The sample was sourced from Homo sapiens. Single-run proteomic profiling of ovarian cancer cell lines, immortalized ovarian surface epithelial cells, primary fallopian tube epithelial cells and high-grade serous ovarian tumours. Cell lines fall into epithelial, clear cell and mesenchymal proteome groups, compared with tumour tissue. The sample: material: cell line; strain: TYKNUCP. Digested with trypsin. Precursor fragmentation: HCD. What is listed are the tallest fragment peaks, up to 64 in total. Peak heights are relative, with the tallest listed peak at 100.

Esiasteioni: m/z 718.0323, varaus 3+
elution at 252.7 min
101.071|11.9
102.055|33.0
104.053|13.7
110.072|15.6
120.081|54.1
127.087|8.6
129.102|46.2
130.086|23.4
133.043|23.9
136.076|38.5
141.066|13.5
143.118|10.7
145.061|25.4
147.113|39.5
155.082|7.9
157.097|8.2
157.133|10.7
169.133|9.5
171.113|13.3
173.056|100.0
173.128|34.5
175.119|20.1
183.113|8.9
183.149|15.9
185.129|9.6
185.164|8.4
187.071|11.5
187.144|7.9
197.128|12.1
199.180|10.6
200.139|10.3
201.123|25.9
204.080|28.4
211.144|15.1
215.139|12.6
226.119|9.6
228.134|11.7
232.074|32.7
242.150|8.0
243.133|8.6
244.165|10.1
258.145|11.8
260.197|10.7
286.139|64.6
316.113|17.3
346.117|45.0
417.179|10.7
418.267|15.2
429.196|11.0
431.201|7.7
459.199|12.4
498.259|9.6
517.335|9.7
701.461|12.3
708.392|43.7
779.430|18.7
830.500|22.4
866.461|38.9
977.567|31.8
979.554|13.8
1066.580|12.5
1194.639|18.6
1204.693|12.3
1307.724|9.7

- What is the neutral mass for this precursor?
  By the relation M = (m/z − 1.00728) × 3, M is 2151.075 Da.

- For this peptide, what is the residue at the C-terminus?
  It is lysine (K).

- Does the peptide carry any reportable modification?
  Yes - carbamylation on the N-terminus.

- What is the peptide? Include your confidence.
  #1 (+43.01)-ELMGEEILGASLSAPLTSYK (99%)

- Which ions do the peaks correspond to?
  147.113 = y1, 498.259 = y4, 708.392 = y6, 779.430 = y7, 866.461 = y8, 979.554 = y9, 1066.580 = y10, 1194.639 = y12, 1307.724 = y13, 173.056 = b1, 286.139 = b2, 417.179 = b3, 129.102 = y1-H2O, 130.086 = y1-NH3, 145.061 = a1, 258.145 = a2, 242.150 = internal LGA, 316.113 = internal GEE, 429.196 = internal GEEI, 102.055 = immonium E, 104.053 = immonium M, 136.076 = immonium Y